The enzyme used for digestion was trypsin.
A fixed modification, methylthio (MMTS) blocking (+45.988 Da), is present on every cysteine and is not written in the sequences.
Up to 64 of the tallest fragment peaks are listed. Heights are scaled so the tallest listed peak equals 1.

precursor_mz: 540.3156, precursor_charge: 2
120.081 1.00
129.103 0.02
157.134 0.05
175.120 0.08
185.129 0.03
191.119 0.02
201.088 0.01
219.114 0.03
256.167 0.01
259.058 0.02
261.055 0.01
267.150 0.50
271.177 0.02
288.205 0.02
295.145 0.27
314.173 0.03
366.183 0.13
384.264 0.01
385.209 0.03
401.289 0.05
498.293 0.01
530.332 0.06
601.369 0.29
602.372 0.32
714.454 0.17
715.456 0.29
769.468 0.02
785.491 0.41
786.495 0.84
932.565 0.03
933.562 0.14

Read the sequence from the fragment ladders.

The precursor m/z of 540.3156 at charge 2+ translates to a neutral mass of 1078.617 Da.

y-ion ladder, read starting at the C-terminus, from H2O plus a proton (19.018):
y1 175.120: +156.102 = R
y2 288.205: +113.085 = L/I
y3 401.289: +113.084 = L/I
y4 530.332: +129.043 = E
y5 601.369: +71.037 = A
y6 714.454: +113.085 = L/I
y7 785.491: +71.037 = A
y8 932.565: +147.074 = F
Beyond the last y ion, up to the whole peptide (MH+): 147.06 = F

Take a proton (1.007) as the start and read the b series from the N-terminus:
b2 295.145: +294.138 = a gap consistent with F + F
b3 366.183: +71.038 = A

Answer: the peptide is FFAIAEIIR, with calculated mass 1078.618 Da. The ladders do not distinguish L from I.

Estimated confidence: very high, 99%
Peak identities:
120.081	imm. F
267.150	a2
785.491	y7
601.369	y5
295.145	b2
714.454	y6
366.183	b3
175.120	y1
530.332	y4
157.134	int AI-CO
401.289	y3
219.114	int FA
185.129	int AI
932.565	y8
314.173	int IAE
385.209	int AIAE
271.177	y2-NH3
288.205	y2
191.119	int FA-CO
201.088	int AE
384.264	y3-NH3
256.167	int AIA